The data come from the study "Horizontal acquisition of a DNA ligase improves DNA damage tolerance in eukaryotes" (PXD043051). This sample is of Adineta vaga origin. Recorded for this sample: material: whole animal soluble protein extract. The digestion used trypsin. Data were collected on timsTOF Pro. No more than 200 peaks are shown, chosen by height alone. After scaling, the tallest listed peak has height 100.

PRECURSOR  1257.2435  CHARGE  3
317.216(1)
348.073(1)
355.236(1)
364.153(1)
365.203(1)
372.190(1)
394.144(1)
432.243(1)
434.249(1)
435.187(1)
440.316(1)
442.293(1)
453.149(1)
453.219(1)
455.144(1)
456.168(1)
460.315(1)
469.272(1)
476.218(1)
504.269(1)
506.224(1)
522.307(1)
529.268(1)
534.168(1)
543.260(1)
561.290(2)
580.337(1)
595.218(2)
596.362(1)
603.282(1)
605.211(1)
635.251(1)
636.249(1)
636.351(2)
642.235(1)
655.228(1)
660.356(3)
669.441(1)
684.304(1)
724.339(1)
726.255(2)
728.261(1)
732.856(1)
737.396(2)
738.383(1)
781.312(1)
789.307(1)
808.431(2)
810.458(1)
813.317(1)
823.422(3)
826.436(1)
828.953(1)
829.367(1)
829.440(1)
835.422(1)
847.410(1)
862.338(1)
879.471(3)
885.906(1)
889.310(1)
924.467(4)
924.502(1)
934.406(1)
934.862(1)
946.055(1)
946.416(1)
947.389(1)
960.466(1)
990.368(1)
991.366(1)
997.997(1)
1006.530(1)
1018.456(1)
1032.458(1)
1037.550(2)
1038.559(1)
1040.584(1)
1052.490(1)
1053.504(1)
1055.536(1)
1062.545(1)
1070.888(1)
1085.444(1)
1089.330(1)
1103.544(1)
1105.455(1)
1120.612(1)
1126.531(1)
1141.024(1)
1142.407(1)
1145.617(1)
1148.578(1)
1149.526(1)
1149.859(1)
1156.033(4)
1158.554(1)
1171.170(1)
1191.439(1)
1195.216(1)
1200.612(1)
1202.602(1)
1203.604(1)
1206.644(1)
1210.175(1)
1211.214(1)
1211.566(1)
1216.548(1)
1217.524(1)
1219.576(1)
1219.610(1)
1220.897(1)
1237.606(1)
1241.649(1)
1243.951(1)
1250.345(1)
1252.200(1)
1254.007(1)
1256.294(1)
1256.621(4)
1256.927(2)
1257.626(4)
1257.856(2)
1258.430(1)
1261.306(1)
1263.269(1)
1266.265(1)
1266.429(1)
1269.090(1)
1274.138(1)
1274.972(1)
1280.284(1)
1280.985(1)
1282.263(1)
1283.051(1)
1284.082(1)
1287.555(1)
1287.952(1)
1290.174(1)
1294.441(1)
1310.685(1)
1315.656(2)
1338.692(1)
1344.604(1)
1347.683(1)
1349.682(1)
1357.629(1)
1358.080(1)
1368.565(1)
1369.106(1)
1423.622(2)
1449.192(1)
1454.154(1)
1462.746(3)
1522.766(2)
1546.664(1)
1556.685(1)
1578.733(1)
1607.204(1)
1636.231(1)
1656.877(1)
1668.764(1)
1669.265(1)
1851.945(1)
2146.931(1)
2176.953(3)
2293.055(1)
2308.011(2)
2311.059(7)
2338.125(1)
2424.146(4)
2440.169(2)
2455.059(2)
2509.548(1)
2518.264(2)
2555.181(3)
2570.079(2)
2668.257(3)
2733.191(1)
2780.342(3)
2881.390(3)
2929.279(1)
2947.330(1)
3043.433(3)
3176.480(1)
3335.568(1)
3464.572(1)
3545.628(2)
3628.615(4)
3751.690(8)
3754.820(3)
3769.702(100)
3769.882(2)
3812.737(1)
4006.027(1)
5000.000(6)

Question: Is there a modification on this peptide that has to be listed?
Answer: Yes, specifically carbamidomethylation on C5 and carbamidomethylation on C13.

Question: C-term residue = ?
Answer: K = lysine.

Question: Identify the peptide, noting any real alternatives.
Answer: AAYEC(cam)MYTLLDTC(cam)LDKLDMFDYLTYVEDGLK
Posterior probability: 98%
Also possible: none

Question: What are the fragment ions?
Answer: 317.216 = y3 | 432.243 = y4 | 435.187 = b4 | 561.290 = y5 | 595.218 = b5 | 660.356 = y6 | 726.255 = b6 | 823.422 = y7 | 889.310 = b7 | 924.467 = y8 | 990.368 = b8 | 991.366 = b8 isotope | 1037.550 = y9 | 1038.559 = y9 isotope | 1085.444 = b9-H2O | 1200.612 = y10 | 1211.566 = y20-NH3++ | 1216.548 = b10 | 1269.090 = y21-NH3++ | 1315.656 = y11 | 1358.080 = b22-H2O++ | 1423.622 = b23++ | 1546.664 = b25-H2O++ | 2176.953 = b18 | 2308.011 = b19 | 2338.125 = y19 | 2455.059 = b20 | 2570.079 = b21 | 2733.191 = b22 | 2780.342 = y23 | 2881.390 = y24 | 2929.279 = b24-H2O | 2947.330 = b24 | 3335.568 = y27 | 3464.572 = y28 | 3769.702 = precursor

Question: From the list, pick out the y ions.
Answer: y3, y4, y5, y6, y7, y8, y9, y10, y11, y19, y23, y24, y27 and y28.

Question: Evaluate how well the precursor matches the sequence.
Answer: By calculation the m/z is 1257.2392, which means an error of +3.4 ppm.

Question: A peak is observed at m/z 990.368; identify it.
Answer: mz=990.368; ion=b8; description=the first 8 residues (AAYECMYT), charge 1+